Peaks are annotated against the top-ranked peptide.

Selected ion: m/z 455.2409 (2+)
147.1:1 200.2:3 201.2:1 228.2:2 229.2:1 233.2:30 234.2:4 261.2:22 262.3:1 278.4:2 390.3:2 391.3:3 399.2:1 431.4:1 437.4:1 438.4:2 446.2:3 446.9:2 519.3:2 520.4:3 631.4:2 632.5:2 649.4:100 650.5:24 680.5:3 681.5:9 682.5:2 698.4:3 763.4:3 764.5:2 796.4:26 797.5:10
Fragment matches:
m/z 391.3: y3 +LMK
m/z 520.4: y4 +E
m/z 649.4: y5 +E
m/z 796.4: y6 +F
m/z 261.2: b2 +IF
m/z 390.3: b3 +E
m/z 519.3: b4 +E
m/z 632.5: b5 +L
m/z 763.4: b6 +M
m/z 233.2: a2
m/z 446.2: p-H2O^2
m/z 650.5: y5 13C
m/z 764.5: b6 13C
m/z 797.5: y6 13C
Suggested sequence: IFEELMK, very strong
Mods: none
Molecular formula: C42H68N8O12S
Intensity explained: 85%
Observed mass: 908.467 Da
Order not shown by the fragments: none

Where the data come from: The study's record names Bathymodiolus thermophilus and Bathymodiolus azoricus. The sample: material: gill tissue. Digest: trypsin. The fragment scans are low resolution (about ±0.5 m/z).